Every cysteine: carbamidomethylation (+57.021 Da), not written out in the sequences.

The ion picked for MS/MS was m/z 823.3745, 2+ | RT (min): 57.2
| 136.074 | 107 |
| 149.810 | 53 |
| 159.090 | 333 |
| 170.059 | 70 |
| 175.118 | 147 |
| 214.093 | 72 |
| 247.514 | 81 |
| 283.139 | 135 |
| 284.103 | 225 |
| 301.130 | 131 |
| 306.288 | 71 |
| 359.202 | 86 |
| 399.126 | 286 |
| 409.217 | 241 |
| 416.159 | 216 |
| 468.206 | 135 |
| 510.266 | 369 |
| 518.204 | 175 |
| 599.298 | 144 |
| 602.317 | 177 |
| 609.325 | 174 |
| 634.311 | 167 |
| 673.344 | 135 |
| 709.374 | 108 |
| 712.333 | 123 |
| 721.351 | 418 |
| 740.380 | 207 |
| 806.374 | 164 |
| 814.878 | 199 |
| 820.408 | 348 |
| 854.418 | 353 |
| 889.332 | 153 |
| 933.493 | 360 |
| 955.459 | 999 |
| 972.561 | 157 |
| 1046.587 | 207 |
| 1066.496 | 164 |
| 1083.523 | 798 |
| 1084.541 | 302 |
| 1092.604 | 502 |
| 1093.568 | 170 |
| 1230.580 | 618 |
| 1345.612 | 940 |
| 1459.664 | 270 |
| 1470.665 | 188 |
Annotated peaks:
| m/z | ion |
|---|---|
| 175.12 | y1+ +R |
| 409.22 | y3+ +SF |
| 510.27 | y4+ +T |
| 609.33 | y5+ +V |
| 740.38 | y6+ +M |
| 854.42 | y7+ +N |
| 955.46 | y8+ +T |
| 1083.52 | y9+ +Q |
| 1230.58 | y10+ +F |
| 1345.61 | y11+ +D |
| 1459.66 | y12+ +N |
| 301.13 | b2+ +WN |
| 416.16 | b3+ +D |
| 1066.50 | y9-NH3+ |
| 284.10 | b2-NH3+ |
| 399.13 | b3-NH3+ |
| 889.33 | b7-NH3+ |
| 159.09 | immonium W |
Sequence: WNDFQTNMVTSFR (confident, 99%)
Modified residues: none
Molecular formula: C73H104N20O22S
Intensity explained: 58%
Bond coverage: 11 of 12
Order not shown by the fragments: S11-F12

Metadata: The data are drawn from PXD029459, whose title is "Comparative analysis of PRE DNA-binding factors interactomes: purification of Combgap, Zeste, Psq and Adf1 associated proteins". organism=Drosophila melanogaster. The sample: strain: S2 cells; material: nuclear extract; extract: immunoprecipitation eluate. The proteins had been digested by trypsin. The data come from Orbitrap Fusion Lumos.